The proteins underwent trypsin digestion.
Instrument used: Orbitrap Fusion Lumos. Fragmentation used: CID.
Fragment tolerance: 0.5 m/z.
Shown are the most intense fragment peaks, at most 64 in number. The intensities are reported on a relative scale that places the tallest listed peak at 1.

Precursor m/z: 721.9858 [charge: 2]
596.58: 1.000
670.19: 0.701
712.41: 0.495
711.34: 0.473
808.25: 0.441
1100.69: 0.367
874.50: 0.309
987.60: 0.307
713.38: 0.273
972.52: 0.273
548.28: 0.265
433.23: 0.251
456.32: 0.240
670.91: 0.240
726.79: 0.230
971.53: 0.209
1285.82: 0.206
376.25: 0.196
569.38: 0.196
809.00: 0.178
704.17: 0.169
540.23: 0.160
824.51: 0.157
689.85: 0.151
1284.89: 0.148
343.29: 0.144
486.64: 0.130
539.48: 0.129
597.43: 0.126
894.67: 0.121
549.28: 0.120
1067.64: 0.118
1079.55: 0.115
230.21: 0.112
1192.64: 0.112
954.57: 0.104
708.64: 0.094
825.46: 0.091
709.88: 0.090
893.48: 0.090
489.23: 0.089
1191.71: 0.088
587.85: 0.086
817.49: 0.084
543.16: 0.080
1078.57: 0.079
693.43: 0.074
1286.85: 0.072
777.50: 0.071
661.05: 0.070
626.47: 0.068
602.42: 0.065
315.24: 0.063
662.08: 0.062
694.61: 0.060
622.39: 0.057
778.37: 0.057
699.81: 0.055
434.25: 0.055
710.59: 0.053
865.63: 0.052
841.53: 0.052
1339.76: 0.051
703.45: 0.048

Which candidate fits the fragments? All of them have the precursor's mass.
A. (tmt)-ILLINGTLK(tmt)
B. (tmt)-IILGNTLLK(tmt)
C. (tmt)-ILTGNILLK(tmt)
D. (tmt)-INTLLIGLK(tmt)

Chosen: B ((tmt)-IILGNTLLK(tmt)).

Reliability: very high, 99%
Peak identities: 376.25 [y1], 489.23 [y2], 602.42 [y3], 703.45 [y4], 817.49 [y5], 874.50 [y6], 987.60 [y7], 1100.69 [y8], 343.29 [b1], 456.32 [b2], 569.38 [b3], 626.47 [b4], 841.53 [b6], 954.57 [b7], 1067.64 [b8], 824.51 [b6-NH3], 315.24 [a1], 825.46 [b6-NH3 13C]